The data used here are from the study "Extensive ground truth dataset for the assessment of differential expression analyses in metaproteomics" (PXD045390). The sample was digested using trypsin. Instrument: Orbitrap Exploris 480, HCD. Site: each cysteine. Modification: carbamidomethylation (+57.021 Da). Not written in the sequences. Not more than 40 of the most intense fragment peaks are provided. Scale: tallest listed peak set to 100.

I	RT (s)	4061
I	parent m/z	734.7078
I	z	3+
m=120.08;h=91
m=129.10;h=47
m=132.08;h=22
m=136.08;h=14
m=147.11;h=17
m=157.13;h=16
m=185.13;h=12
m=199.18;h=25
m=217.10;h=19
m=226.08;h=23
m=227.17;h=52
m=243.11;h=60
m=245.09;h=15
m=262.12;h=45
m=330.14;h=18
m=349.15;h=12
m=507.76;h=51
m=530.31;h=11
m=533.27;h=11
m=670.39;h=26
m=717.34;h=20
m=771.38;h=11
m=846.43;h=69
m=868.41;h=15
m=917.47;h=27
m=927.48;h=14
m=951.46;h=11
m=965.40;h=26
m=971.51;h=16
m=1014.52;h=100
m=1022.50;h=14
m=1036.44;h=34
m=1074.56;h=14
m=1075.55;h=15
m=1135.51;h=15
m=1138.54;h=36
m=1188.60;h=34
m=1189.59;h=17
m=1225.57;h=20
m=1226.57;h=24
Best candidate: FNSALKPSQTNPAGCVFHVK
Conf.: 99%
Mods: only the fixed ones
Calculated mass: 2201.1052 Da
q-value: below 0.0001
Observed mass: 2201.102 Da
Order taken from the database: F1-N2, A4-L5, P7-T10, G14-V16, F17-V19
Matched peaks: 147.11 [y1 +K]; 530.31 [y4 +FHV]; 846.43 [y7 +GCV]; 917.47 [y8 +A]; 1014.52 [y9 +P]; 507.76 [y9++]; 771.38 [y14++]; 927.48 [y17++ +ALK]; 262.12 [b2 +FN]; 349.15 [b3 +S]; 533.27 [b5 +AL]; 1074.56 [b10]; 1188.60 [b11 +N]; 129.10 [y1-H2O]; 245.09 [b2-NH3]; 157.13 [internal AL-CO]; 185.13 [internal AL]; 120.08 [imm(F)]